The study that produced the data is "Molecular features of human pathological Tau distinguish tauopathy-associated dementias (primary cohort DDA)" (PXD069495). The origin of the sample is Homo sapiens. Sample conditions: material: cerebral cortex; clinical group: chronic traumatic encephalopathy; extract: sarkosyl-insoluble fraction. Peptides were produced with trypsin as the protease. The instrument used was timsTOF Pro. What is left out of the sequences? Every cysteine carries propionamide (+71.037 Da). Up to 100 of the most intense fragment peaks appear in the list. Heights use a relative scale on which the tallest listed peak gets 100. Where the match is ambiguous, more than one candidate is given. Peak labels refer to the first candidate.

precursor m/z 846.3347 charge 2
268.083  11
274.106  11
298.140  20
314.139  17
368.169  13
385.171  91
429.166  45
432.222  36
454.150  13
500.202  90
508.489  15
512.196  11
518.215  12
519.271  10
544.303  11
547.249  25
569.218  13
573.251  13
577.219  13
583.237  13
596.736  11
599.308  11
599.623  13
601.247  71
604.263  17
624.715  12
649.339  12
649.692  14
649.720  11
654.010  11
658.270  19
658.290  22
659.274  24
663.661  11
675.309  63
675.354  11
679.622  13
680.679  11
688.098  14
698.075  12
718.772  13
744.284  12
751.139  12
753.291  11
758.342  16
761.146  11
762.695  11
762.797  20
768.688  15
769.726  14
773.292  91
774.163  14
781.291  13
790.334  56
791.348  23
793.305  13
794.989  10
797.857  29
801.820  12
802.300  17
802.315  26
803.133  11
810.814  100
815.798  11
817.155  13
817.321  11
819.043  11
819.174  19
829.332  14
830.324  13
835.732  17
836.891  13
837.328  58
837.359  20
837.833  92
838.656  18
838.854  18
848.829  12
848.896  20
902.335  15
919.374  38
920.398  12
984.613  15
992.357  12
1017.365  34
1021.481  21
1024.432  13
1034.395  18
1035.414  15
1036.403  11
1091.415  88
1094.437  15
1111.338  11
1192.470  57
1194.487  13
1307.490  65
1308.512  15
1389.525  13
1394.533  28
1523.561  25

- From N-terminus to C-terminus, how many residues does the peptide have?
  Length: 15 residues.

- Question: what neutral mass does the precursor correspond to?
  1690.655 Da, the result of (m/z minus 1.00728) times 2.

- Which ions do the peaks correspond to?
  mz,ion
432.222,y3
547.249,y4
675.309,y5
790.334,y6
919.374,y7
1034.395,y8
1091.415,y9
1192.470,y10
596.736,y10++
1307.490,y11
1394.533,y12
1523.561,y13
810.814,y14++
298.140,b3
385.171,b4
500.202,b5
601.247,b6
658.270,b7
773.292,b8
902.335,b9
1017.365,b10
753.291,y13-H2O++
801.820,y14-H2O++
802.300,y14-NH3++
583.237,b6-H2O
573.251,a6
837.328,precursor-H2O++
837.833,precursor-NH3++
274.106,internal DTG

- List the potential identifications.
  APESDTGDEDQDQER
Estimated probability: 99%

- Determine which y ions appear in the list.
  y3, y4, y5, y6, y7, y8, y9, y10, y11, y12, y13 and y14.

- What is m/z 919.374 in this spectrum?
  The peak at m/z 919.374 is assigned to y7, which represents the last 7 residues (EDQDQER), charge 1+.

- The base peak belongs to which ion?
  mz=810.814; ion=y14++; description=the last 14 residues (PESDTGDEDQDQER), charge 2+

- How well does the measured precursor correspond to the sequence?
  The computed m/z is 846.3350; the error is therefore -0.3 ppm.